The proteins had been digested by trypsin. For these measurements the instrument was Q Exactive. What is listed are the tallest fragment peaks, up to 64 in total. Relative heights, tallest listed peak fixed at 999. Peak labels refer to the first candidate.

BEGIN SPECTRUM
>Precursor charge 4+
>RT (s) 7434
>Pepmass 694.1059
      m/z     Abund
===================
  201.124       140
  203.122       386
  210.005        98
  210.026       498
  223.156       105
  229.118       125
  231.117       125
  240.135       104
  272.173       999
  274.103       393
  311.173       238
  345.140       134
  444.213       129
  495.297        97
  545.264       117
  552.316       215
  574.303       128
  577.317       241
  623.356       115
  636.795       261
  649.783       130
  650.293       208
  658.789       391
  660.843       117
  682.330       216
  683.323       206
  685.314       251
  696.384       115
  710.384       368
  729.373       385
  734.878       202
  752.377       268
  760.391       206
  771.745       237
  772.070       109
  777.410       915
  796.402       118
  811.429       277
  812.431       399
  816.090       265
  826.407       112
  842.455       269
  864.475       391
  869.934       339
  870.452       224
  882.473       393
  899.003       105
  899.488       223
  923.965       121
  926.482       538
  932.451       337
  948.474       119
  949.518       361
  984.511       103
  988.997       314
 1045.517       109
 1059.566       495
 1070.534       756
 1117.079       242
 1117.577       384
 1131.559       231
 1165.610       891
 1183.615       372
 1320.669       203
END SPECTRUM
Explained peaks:
m/z 552.316: y4
m/z 623.356: y5
m/z 710.384: y6
m/z 811.429: y7
m/z 882.473: y8
m/z 1070.534: y10
m/z 1183.615: y11
m/z 1320.669: y12
m/z 660.843: y12(2+)
m/z 729.373: y13(2+)
m/z 842.455: y15(2+)
m/z 899.003: y16(2+)
m/z 949.518: y17(2+)
m/z 1059.566: y19(2+)
m/z 1117.079: y20(2+)
m/z 1165.610: y21(2+)
m/z 777.410: y21(3+)
m/z 444.213: b5
m/z 240.135: b3-18
m/z 311.173: b4-18
m/z 274.103: int(SAD)
m/z 345.140: int(ASAD)
m/z 1117.577: y20(2+) iso1
Candidate peptides: {"VASADPDGYTLLLHHIGMATSATLYR": "99%"}
Calculated monoisotopic mass: 2772.3905 Da | Precursor mass error: +1.4 ppm | Backbone bonds with an ion: 15 of 25 | Precursor neutral mass: 2772.394 Da | Residues the ladder does not order: V1-D5, G8-Y9, G17-M18, T23-R26